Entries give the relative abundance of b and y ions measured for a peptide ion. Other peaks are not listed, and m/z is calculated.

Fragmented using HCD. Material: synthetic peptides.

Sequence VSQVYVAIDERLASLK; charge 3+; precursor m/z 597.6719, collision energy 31
147.1128:15 [y1]
187.1077:15 [b2]
260.1969:6 [y2]
315.1663:23 [b3]
347.2289:9 [y3]
408.7505:18 [y7++]
414.2347:6 [b4]
418.2660:2 [y4]
466.2640:1 [y8++]
522.8060:7 [y9++]
558.3246:42 [y10++]
577.2980:4 [b5]
607.8588:40 [y11++]
687.4512:4 [y6]
689.3904:100 [y12++]
738.9247:65 [y13++]
802.9540:26 [y14++]
816.4938:14 [y7]
846.4700:48 [y15++]
931.5208:19 [y8]
1044.6047:14 [y9]
1115.6418:33 [y10]
1214.7103:12 [y11]
1377.7737:8 [y12]

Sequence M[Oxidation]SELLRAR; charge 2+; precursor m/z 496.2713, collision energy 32
175.1190:90 [y1]
235.0747:45 [b2]
246.1561:37 [y2]
258.1743:6 [y4++]
314.7163:100 [y5++]
364.1173:31 [b3]
379.2376:23 [y6++]
402.2572:11 [y3]
422.7536:52 [y7++]
477.2014:9 [b4]
515.3412:20 [y4]
628.4253:18 [y5]
746.3865:13 [b6]
757.4679:20 [y6]
817.4236:15 [b7]
844.4999:10 [y7]

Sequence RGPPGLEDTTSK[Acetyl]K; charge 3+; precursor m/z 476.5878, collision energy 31
147.1128:5 [y1]
214.1299:7 [b2]
233.1321:2 [b5++]
303.6765:2 [y5++]
311.1826:5 [b3]
317.2183:11 [y2]
404.2504:26 [y3]
462.2327:1 [b9++]
465.2568:100 [b5]
505.2980:27 [y4]
578.3409:58 [b6]
606.3457:20 [y5]
707.3835:13 [b7]
721.3727:31 [y6]
822.4105:13 [b8]
850.4153:15 [y7]